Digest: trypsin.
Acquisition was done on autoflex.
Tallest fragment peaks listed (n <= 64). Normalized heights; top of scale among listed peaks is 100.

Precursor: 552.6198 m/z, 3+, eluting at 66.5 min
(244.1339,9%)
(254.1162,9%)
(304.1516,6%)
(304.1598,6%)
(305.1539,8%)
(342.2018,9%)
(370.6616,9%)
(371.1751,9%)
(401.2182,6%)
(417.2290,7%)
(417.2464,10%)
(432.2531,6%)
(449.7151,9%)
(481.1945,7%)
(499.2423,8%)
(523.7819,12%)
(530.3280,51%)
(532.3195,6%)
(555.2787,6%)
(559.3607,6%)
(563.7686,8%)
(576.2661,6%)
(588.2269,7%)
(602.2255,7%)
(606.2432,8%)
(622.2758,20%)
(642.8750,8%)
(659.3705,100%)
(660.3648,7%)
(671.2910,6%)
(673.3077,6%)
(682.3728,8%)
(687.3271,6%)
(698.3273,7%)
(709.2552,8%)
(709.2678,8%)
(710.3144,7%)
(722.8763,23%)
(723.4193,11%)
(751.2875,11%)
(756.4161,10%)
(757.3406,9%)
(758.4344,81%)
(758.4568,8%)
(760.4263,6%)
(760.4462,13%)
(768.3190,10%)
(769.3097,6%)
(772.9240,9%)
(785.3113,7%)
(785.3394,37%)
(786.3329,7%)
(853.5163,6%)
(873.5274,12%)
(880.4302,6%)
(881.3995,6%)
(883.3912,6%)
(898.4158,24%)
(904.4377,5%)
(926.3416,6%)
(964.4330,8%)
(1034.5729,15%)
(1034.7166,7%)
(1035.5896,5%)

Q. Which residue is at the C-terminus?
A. R, arginine.

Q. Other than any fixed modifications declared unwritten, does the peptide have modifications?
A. Yes. Present: carbamidomethylation on C3.

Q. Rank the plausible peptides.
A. NPC(+57.02)HLYIVEILER
Conf.: very high, 99%

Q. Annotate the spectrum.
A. y2 (304.1598) | int(IVE) (342.2018) | y3 (417.2464) | b7^2 (449.7151) | b8^2 (499.2423) | y4 (530.3280) | b9^2 (563.7686) | b5 (622.2758) | y10^2 (642.8750) | y5 (659.3705) | int(PC(+57.02)HLY) (671.2910) | y11^2 (722.8763) | a6 (757.3406) | y6 (758.4344) | b6-NH3 (768.3190) | b6 (785.3394) | y7-H2O (853.5163) | b7-H2O (880.4302) | b7-NH3 (881.3995) | b7 (898.4158) | y8 (1034.5729)

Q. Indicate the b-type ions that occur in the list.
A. b5, b6, b7, b8 and b9.